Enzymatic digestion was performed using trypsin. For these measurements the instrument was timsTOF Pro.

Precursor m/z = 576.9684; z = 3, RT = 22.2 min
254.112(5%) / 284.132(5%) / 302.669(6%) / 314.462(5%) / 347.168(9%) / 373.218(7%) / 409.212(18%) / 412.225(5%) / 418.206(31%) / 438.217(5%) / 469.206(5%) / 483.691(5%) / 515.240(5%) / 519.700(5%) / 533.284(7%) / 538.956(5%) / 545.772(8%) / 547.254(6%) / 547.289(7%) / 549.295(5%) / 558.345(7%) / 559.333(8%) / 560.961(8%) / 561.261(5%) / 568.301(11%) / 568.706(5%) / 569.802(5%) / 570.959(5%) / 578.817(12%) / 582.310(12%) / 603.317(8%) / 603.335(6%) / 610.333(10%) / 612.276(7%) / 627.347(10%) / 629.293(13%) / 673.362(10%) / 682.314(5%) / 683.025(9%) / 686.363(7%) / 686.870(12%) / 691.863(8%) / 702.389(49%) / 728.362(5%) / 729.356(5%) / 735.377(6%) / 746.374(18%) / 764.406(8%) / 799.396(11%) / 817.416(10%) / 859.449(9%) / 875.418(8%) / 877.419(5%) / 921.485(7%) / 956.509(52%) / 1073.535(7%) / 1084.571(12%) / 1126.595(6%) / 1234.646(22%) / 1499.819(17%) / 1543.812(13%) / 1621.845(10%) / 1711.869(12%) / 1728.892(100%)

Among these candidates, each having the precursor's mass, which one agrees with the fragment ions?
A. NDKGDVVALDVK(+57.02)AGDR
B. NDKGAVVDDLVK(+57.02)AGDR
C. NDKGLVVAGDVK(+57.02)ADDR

Which one? A, NDKGDVVALDVK(+57.02)AGDR. The number of matched b and y ions is 12 for A, 9 for B and 5 for C.

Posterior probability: 90%
Annotation:
1728.89	p
702.39	y6
418.21	y4
409.21	y7^2+
1499.82	y14
629.29	b6
799.40	b8
817.42	y7
347.17	y3
603.32	y5
691.86	b13^2+
686.36	y13^2+
728.36	b7
570.96	p-18^3+
538.96	y15^3+